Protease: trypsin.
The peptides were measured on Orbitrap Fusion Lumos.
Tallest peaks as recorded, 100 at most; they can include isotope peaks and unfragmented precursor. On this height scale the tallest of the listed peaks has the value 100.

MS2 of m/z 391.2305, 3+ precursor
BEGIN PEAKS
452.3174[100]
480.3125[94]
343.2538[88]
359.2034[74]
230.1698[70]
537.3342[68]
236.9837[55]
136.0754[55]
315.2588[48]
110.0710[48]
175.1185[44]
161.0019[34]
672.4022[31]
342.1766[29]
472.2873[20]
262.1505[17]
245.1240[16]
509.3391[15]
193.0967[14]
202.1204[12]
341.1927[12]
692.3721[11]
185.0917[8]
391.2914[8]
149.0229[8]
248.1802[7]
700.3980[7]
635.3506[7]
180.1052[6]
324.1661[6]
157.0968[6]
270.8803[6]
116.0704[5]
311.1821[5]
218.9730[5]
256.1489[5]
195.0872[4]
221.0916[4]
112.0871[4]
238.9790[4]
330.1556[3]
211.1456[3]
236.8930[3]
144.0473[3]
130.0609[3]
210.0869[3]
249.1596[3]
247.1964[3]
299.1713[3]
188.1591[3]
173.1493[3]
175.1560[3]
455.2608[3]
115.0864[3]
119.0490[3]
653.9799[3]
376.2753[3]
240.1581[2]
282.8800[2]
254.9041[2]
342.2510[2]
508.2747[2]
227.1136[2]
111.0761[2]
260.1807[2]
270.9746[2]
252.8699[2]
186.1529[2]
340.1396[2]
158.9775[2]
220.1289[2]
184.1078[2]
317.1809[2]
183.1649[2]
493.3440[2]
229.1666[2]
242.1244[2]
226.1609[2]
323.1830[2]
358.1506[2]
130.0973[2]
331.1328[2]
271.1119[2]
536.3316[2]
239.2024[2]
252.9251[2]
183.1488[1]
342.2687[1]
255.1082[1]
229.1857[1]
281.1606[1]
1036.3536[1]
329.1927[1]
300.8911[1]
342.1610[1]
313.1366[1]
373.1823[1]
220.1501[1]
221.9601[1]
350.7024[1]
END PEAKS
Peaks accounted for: 175.1185 is y1 | 262.1505 is y2 | 359.2034 is y3 | 180.1052 is y3++ | 472.2873 is y4 | 635.3506 is y5 | 692.3721 is y6 | 343.2538 is b1 | 480.3125 is b2 | 537.3342 is b3 | 700.3980 is b4 | 350.7024 is b4++ | 245.1240 is y2-NH3 | 341.1927 is y3-H2O | 342.1766 is y3-NH3 | 455.2608 is y4-NH3 | 315.2588 is a1 | 452.3174 is a2 | 509.3391 is a3 | 672.4022 is a4 | 157.0968 is int PS-CO | 183.1488 is int LP-CO | 185.0917 is int PS | 193.0967 is int GY-CO | 195.0872 is int HG | 211.1456 is int LP | 221.0916 is int GY | 358.1506 is int HGY | 110.0710 is immonium H | 112.0871 is immonium R-NH3 | 136.0754 is immonium Y | 230.1698 is tag ion | 111.0761 is immonium H iso1
Best match: (+229.16)-LHGYLPSR
Posterior probability: 99%
Next best: n/a
PTMs: a TMT 6/10/11-plex tag on the N-terminus
Formula: C51[13C]4H87N14[15N]O13
Monoisotopic mass: 1170.6712 Da
Mass error: -1.3 ppm
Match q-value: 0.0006
Precursor neutral mass: 1170.670 Da
Order not shown by the fragments: none